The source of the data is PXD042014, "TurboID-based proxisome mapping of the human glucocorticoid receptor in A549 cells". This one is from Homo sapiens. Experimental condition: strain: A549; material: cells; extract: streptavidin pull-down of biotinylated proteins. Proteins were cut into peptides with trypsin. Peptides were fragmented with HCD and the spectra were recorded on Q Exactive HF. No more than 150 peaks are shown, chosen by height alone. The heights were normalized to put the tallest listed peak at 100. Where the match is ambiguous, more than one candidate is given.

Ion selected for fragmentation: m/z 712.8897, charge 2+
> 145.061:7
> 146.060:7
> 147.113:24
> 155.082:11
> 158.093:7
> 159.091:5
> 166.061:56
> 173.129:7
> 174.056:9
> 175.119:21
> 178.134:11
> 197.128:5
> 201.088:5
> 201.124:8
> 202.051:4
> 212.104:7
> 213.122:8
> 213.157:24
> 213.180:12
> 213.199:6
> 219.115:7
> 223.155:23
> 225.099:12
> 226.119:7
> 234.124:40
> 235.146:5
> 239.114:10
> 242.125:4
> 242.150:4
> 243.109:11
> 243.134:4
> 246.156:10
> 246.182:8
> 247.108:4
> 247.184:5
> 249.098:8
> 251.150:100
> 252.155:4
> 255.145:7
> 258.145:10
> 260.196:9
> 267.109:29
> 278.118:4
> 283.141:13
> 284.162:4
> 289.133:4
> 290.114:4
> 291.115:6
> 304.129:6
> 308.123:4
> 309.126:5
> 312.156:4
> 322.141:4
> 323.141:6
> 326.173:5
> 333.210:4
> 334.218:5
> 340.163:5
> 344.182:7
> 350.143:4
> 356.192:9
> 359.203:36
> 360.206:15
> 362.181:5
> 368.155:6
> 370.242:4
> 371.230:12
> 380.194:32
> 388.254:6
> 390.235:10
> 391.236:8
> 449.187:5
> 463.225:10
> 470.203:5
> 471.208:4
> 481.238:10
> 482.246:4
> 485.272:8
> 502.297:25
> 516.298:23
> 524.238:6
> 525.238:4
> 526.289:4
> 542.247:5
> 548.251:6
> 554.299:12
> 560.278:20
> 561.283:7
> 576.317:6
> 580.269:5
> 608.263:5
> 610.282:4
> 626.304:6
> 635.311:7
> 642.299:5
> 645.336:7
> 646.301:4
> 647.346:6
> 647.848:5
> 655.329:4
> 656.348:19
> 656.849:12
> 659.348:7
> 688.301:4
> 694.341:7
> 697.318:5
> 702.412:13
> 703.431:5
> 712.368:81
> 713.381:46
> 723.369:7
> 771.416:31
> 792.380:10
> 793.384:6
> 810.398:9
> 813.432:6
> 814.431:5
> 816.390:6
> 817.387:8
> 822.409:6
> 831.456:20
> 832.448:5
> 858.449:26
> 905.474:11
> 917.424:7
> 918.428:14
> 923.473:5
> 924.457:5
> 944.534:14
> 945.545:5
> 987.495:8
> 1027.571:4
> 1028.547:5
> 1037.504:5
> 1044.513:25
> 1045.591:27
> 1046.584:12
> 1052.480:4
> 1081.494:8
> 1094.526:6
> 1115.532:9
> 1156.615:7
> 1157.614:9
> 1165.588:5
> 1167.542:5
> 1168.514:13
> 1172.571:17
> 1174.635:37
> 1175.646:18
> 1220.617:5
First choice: IHETIESINQLK - very strong
PTMs: none
Monoisotopic mass: 1423.7671 Da
Precursor mass error: -1.6 ppm
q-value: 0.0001
Fragment ions: 251.150 b(2) | 1174.635 y(10) | 380.194 b(3) | 1045.591 y(9) | 502.297 y(4) | 147.113 y(1) | 223.155 a(2) | 831.456 y(7) | 656.348 y(11)++ | 1175.646 y(10) M+1 | 944.534 y(8) | 702.412 y(6) | 371.230 y(3)-NH3 | 656.849 y(11)++ M+1 | 905.474 b(8)-H2O | 792.380 b(7)-H2O | 463.225 b(4)-H2O | 481.238 b(4) | 810.398 b(7) | 356.192 int. INQ | 1157.614 y(10)-NH3 | 260.196 y(2) | 485.272 y(4)-NH3 | 723.369 b(6) | 1156.615 y(10)-H2O | 344.182 int. ETI | 647.346 y(11)-H2O++ | 388.254 y(3) | 368.155 int. HET | 813.432 y(7)-H2O | 793.384 b(7)-H2O M+1 | 576.317 b(5)-H2O | 814.431 y(7)-H2O M+1 | 362.181 b(6)++ | 647.848 y(11)-H2O++ M+1 | 1165.588 b(10) | 923.473 b(8) | 326.173 int. ETI-H2O | 1028.547 y(9)-NH3 | 945.545 y(8) M+1 | 1027.571 y(9)-H2O | 370.242 y(3)-H2O | 482.246 b(4) M+1 | 350.143 int. HET-H2O | 252.155 b(2) M+1